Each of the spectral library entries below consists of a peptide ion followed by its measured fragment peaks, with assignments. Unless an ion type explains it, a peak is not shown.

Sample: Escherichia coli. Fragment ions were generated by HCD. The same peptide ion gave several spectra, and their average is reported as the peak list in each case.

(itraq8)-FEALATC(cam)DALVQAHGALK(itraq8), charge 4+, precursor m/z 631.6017
101.072	12	immonium Q
102.056	17	immonium E
110.072	66	immonium H
133.044	19	immonium C(cam)
266.127	5	internal AHG
300.157	10	internal DAL
305.211	25	cleaved tag
347.105	19	internal C(cam)DA
377.116	9	internal TC(cam)D
415.265	16	y5++
424.285	6	a1
448.150	7	internal ATC(cam)D
450.784	5	y6++
451.320	49	y1
460.191	5	internal C(cam)DAL
506.304	6	y7-NH3++
553.336	5	a2
564.404	11	y2
581.325	60	b2
620.892	9	y9++
635.443	8	y3
652.363	100	b3
656.412	10	y10++
692.464	31	y4
713.925	13	y11++
737.449	9	a4
765.448	39	b4
829.523	20	y5
836.485	17	b5
900.562	13	y6
919.516	5	b6-H2O
1011.599	6	y7-NH3
1028.626	7	y7
1127.692	5	y8
Reliability: confident, 99%